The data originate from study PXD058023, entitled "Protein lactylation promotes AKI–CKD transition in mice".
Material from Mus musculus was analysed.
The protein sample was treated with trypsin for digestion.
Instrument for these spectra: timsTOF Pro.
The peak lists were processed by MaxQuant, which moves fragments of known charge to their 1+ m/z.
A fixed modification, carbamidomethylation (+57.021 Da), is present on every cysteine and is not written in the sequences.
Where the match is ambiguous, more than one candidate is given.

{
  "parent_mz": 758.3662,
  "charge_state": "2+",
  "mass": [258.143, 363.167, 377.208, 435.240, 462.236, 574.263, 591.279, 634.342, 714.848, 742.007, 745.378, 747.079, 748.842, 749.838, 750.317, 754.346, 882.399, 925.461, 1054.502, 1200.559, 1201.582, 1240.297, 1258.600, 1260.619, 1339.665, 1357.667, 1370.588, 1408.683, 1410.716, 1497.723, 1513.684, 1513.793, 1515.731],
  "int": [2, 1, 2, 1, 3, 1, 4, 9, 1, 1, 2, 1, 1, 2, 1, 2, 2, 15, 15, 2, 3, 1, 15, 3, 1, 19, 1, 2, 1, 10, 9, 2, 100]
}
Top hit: SAVGFEYQGK[Lactyl]TEK
ID confidence: 0.90
Calculated mass: 1514.7253 Da
Error: -4.9 ppm
Source protein: Src substrate cortactin (Cttn, Q60598)
Protein's organism: Mus musculus
Order taken from the database: G9-K10, T11-K13
Identified fragments:
m/z 377.208: y3
m/z 634.342: y5
m/z 925.461: y7
m/z 1054.502: y8
m/z 1201.582: y9
m/z 1258.600: y10
m/z 1357.667: y11
m/z 714.848: y12²⁺
m/z 258.143: b3
m/z 462.236: b5
m/z 591.279: b6
m/z 754.346: b7
m/z 882.399: b8
m/z 745.378: y6-NH3
m/z 1339.665: y11-H2O
m/z 1410.716: y12-H2O
m/z 1515.731: p